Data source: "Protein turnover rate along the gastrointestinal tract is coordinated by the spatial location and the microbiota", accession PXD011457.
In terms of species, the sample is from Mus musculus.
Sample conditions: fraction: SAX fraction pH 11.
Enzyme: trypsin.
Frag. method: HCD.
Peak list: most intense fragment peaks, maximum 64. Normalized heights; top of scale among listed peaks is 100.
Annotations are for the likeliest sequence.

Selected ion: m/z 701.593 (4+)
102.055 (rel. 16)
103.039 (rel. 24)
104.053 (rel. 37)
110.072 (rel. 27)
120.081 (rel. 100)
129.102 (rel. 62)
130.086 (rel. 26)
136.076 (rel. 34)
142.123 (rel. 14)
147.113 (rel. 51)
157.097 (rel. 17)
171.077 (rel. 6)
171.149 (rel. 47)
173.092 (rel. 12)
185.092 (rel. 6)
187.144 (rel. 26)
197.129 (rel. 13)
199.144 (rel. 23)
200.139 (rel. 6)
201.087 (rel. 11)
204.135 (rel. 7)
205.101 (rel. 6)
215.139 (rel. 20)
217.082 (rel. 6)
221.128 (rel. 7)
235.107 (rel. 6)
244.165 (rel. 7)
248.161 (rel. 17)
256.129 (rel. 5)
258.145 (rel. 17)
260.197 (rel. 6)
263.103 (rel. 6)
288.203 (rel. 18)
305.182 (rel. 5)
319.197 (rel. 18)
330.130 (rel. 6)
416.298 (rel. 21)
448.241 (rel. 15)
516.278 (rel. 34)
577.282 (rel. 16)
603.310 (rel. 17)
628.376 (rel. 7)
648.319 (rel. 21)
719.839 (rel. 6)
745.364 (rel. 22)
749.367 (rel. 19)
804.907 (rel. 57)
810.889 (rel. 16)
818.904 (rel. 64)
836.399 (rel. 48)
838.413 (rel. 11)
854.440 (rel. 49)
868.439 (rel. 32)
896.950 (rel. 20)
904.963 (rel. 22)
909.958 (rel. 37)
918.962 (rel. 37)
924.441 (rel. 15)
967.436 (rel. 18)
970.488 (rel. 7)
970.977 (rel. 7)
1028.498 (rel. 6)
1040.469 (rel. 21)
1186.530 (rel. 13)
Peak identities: imm. E (102.055); imm. M (104.053); imm. F (120.081); y1-H2O (129.102); y1-NH3 (130.086); imm. Y (136.076); y1 (147.113); int SP-CO (157.097); a2 (171.149); int TA (173.092); int SP (185.092); b2 (199.144); int AE (201.087); y2 (248.161); y3 (319.197); int AEE (330.130); y4 (448.241); y5 (577.282); y6 (648.319); b14^2 (745.364); y7 (749.367); b15^2 (818.904); y8 (836.399); b16^2 (868.439); b17-H2O^2 (909.958); b17^2 (918.962); y9 (967.436)
First choice: VVTNARSPGARC(+57.02)YGFVTMSTAEEATK [confident, 99%]
Chemical formula: C118H191N35O40S2
Monoisotopic mass: 2802.3429 Da
Intensity explained: 59%
Bonds covered: 13 of 25
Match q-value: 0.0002
Protein match: Scaffold attachment factor B1 (Safb, D3YXK2)
Protein positions: 459-484
Protein's organism: Mus musculus
Observed mass: 2802.343 Da
Probable co-eluting peptide: LTFDSSFSPNTGK, 2+, precursor 700.84. Ions: y2 (204.135); b2 (215.139); y3 (305.182); y5 (516.278); y6 (603.310); y9 (924.441); y11 (1186.530)